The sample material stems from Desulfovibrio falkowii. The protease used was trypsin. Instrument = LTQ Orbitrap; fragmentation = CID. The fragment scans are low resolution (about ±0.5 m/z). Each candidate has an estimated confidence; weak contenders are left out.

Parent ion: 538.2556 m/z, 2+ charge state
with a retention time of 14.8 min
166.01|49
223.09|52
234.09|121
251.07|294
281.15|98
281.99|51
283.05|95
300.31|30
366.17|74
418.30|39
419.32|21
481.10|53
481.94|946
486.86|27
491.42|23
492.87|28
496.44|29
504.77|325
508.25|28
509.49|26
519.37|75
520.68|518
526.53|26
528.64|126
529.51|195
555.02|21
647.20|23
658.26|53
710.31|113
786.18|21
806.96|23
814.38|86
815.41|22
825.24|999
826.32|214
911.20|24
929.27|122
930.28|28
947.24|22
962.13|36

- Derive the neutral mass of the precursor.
  Applying (m/z − 1.00728) × 2 yields 1074.497 Da.

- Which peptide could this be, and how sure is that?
  IHDYEGVDK [near certain]

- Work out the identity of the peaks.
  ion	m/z
a2	223.09
b2-NH3	234.09
b2	251.07
b3	366.17
y4	418.30
y8++	481.94
p-H2O++	529.51
b5	658.26
y6	710.31
b7	814.38
b7 isotope	815.41
y7	825.24
y7 isotope	826.32
b8	929.27
b8 isotope	930.28

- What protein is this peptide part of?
  Iron-containing alcohol dehydrogenase (Defa_02480, A0ABQ0E565), residues 127 to 135.

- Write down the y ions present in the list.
  y4, y6, y7 and y8.

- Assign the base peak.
  The ion y7 accounts for m/z 825.24: the last 7 residues (DYEGVDK), charge 1+.